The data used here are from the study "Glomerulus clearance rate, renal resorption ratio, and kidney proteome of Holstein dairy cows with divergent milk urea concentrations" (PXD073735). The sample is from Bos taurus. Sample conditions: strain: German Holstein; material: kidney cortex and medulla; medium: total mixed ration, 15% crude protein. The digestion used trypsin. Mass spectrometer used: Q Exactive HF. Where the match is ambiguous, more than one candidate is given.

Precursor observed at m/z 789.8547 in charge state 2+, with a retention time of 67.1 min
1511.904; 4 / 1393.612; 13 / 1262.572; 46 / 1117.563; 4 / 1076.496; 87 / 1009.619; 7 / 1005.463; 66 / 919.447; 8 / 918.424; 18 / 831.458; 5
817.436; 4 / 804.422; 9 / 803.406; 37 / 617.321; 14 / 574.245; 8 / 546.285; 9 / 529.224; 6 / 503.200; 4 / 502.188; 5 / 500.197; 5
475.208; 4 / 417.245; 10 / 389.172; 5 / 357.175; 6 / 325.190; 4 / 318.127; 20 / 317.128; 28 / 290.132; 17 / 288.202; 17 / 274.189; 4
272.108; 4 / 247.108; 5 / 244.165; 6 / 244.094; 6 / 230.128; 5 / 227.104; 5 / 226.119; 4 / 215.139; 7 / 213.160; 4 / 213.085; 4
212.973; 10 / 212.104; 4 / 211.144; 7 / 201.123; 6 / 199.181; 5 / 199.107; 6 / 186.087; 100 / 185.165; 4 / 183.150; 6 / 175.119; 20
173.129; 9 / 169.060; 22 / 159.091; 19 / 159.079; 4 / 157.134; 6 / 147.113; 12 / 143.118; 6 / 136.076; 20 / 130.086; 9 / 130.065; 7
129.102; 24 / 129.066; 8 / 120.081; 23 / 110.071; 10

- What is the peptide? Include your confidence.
  #1 GQMWASDWAEELR (99%)

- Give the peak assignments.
  175.119 -> y(1), 288.202 -> y(2), 417.245 -> y(3), 546.285 -> y(4), 617.321 -> y(5), 803.406 -> y(6), 918.424 -> y(7), 1005.463 -> y(8), 1076.496 -> y(9), 1262.572 -> y(10), 1393.612 -> y(11), 186.087 -> b(2), 317.128 -> b(3), 503.200 -> b(4), 574.245 -> b(5), 169.060 -> b(2)-NH3, 475.208 -> a(4), 290.132 -> int MW-CO, 318.127 -> int MW, 502.188 -> int DWAE, 159.091 -> imm(W)